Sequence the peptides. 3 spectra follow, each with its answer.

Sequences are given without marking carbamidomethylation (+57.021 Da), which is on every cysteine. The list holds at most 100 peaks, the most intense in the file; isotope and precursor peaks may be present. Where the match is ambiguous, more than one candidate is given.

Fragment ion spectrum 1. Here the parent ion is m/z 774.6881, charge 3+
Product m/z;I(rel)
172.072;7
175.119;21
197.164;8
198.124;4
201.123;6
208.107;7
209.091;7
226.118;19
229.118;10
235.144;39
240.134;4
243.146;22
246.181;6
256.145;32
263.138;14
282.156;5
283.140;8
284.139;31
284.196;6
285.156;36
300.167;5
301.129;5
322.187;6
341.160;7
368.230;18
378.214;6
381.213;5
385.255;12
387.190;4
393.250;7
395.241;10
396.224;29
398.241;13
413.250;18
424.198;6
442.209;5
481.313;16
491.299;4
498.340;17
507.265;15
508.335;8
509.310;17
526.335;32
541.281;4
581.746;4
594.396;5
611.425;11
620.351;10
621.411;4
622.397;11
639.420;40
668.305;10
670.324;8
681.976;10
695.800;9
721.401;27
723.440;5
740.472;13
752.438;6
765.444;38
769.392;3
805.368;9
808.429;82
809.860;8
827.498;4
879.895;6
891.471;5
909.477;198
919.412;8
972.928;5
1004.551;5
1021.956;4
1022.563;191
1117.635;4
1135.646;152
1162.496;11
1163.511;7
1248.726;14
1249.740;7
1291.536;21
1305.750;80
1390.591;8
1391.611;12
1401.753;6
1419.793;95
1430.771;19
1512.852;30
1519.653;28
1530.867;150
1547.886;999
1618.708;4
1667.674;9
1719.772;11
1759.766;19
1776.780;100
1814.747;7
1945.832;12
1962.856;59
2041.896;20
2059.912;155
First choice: VYPWGTVEVENENHCDFVK, fairly confident, 90%
PTMs: only the fixed ones | Formula: C104H148N26O33S | Error: +0.1 ppm | Matched intensity: 17% | Backbone bonds with an ion: 14 of 18 | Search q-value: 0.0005 | Neutral mass: 2321.042 Da
Labelled peaks: y2+ (246.181), y3+ (393.250), y5+ (668.305), y6+ (805.368), y7+ (919.412), y9+ (1162.496), y9++ (581.746), y10+ (1291.536), y11+ (1390.591), y11++ (695.800), y12+ (1519.653), y13+ (1618.708), y13++ (809.860), y14+ (1719.772), y15+ (1776.780), y16+ (1962.856), y17+ (2059.912), b2+ (263.138), y15-NH3+ (1759.766), y15-H2O++ (879.895), y16-NH3+ (1945.832), y16-H2O++ (972.928), y17-H2O+ (2041.896), y17-NH3++ (1021.956), a2+ (235.144)

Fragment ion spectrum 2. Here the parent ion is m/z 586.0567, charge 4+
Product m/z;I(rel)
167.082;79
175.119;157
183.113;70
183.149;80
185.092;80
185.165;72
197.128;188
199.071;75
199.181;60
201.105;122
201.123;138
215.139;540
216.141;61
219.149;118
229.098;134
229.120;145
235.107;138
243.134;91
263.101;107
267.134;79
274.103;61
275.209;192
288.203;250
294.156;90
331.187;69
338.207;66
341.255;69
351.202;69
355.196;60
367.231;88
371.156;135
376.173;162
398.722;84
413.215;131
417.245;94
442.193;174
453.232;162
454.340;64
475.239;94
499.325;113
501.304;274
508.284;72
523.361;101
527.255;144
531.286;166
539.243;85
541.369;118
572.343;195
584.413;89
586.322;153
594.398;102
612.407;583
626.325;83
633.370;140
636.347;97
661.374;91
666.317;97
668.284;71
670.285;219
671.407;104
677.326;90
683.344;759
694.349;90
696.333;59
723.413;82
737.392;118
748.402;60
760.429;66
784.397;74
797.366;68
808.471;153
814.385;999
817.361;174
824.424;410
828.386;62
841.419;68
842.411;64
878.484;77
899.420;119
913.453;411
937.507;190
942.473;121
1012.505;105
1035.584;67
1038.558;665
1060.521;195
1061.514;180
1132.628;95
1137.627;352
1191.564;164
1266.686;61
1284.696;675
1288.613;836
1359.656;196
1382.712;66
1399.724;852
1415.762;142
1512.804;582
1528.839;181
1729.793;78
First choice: KVIISAPSADAPMFVMGVNHEK, confident, 99%
PTMs: none | Formula: C104H169N27O30S2 | Error: +0.3 ppm | Matched intensity: 34% | Backbone bonds with an ion: 14 of 21 | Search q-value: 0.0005 | Neutral mass: 2340.198 Da
Labelled peaks: y3+ (413.215), y4+ (527.255), y5+ (626.325), y6+ (683.344), y7+ (814.385), y8+ (913.453), y9+ (1060.521), y10+ (1191.564), y11+ (1288.613), y12+ (1359.656), y16+ (1729.793), b3+ (341.255), b4+ (454.340), b5+ (541.369), b6+ (612.407), y6-NH3+ (666.317), y7-NH3+ (797.366), b5-H2O+ (523.361), b6-H2O+ (594.398), b11-H2O+ (1035.584), b12-H2O+ (1132.628), a6+ (584.413), internal SAD (274.103), internal PSAD (371.156), internal PSADA (442.193), internal PMFV (475.239), internal PSADAP (539.243)

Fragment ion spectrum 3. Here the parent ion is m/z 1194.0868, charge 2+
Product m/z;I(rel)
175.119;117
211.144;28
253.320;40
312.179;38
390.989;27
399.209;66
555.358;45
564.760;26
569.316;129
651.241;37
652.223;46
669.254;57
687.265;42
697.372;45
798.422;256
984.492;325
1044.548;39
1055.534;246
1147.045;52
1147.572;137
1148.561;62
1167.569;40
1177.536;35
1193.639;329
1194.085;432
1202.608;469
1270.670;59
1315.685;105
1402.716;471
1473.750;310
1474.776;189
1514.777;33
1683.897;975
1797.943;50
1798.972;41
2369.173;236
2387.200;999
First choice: GNETSTNPIASIFAWTQGLSHR, confident, 99%
PTMs: none | Formula: C104H159N31O34 | Error: -3.2 ppm | Matched intensity: 62% | Backbone bonds with an ion: 14 of 21 | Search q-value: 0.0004 | Neutral mass: 2386.159 Da
Labelled peaks: y1+ (175.119), y2+ (312.179), y3+ (399.209), y5+ (569.316), y6+ (697.372), y7+ (798.422), y8+ (984.492), y9+ (1055.534), y10+ (1202.608), y11+ (1315.685), y12+ (1402.716), y13+ (1473.750), y15+ (1683.897), y16+ (1797.943), b7-NH3+ (687.265), b12-H2O+ (1167.569), precursor++ (1194.085), internal PI (211.144)

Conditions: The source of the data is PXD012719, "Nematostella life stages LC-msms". This one is from Nematostella vectensis. The proteins underwent trypsin digestion. Instrument = Q Exactive. The peak lists were processed by MaxQuant, which moves fragments of known charge to their 1+ m/z.